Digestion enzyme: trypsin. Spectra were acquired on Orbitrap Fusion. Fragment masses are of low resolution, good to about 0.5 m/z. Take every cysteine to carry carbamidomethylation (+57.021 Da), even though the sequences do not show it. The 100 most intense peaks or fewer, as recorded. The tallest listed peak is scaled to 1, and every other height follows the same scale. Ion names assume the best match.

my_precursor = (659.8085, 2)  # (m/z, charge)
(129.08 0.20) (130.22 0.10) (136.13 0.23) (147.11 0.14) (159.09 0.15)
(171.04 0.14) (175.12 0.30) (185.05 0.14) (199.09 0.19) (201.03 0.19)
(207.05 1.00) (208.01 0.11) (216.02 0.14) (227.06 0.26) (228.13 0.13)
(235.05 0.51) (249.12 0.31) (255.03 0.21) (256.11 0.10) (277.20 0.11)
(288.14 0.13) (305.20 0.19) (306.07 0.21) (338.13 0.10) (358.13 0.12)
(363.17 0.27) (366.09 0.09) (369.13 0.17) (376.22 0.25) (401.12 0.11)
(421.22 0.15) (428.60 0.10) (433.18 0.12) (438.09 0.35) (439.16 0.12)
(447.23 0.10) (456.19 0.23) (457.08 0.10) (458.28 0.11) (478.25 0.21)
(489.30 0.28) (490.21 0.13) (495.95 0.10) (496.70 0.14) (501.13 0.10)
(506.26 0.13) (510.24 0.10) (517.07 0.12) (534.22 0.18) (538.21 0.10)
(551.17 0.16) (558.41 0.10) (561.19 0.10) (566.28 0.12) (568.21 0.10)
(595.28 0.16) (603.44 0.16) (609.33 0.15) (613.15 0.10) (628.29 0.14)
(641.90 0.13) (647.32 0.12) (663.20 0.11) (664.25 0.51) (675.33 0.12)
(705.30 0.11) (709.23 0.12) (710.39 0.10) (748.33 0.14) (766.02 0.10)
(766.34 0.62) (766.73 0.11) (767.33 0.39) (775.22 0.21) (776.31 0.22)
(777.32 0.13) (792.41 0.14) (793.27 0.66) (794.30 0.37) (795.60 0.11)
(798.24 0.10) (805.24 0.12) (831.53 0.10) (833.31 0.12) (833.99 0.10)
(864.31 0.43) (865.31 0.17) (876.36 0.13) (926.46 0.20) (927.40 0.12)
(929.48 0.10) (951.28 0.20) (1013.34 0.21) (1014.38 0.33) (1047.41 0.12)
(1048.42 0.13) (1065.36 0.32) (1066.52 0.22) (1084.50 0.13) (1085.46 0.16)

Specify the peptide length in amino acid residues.
Its length is 13 residues.

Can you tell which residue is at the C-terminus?
Lysine, symbol K.

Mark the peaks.
* 147.11 = y1
* 305.20 = y3
* 376.22 = y4
* 489.30 = y5
* 766.34 = y8
* 926.46 = y9
* 1013.34 = y10
* 1084.50 = y11
* 235.05 = b2
* 306.07 = b3
* 1014.38 = b10
* 129.08 = y1-H2O
* 358.13 = y4-H2O
* 748.33 = y8-H2O
* 207.05 = a2
* 288.14 = y3-NH3 or b3-H2O
* 136.13 = immonium Y
* 927.40 = y9 M+1

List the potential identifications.
- SFASCGGYIAGTK 99%

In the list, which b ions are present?
b2, b3 and b10.

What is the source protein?
8-amino-7-oxononanoate synthase (Tery_1973, Q113V0), residues 393 to 405.